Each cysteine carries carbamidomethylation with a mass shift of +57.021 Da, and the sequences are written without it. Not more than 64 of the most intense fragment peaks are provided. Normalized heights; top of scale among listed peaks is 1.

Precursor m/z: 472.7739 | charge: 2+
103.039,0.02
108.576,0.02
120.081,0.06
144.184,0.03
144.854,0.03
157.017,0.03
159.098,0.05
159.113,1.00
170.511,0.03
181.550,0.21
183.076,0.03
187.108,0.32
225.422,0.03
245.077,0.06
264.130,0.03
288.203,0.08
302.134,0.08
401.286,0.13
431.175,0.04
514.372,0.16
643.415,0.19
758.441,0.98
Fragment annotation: 288.203 is y2, 401.286 is y3, 514.372 is y4, 643.415 is y5, 758.441 is y6, 187.108 is b2, 302.134 is b3, 431.175 is b4, 159.113 is a2, 245.077 is int(DE)
ID: SVDEIIRL
Posterior probability: 99%
Chemical formula: C41H73N11O14
Error: -0.6 ppm
Cleavages seen: 5 of 7
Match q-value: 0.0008
Source protein: Peroxiredoxin-1 (Prdx1, P35700)
Position in protein: 152-159
Taxon: Mus musculus
Observed mass: 943.533 Da
Specificity: one end was not made by the enzyme

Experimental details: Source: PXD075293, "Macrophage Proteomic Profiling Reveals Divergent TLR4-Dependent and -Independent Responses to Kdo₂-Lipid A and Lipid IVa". The sample was prepared from Mus musculus. Conditions of this sample: strain: immortalized bone-marrow-derived macrophages (iBMDM); material: cells; genotype: AOAH knockout; treatment: Pam3CSK4 priming then transfected Kdo2-lipid A (double stimulation); time: 6 h priming then 24 h transfection. The enzyme used for digestion was trypsin. Which instrument and fragmentation? LTQ Orbitrap Elite and HCD.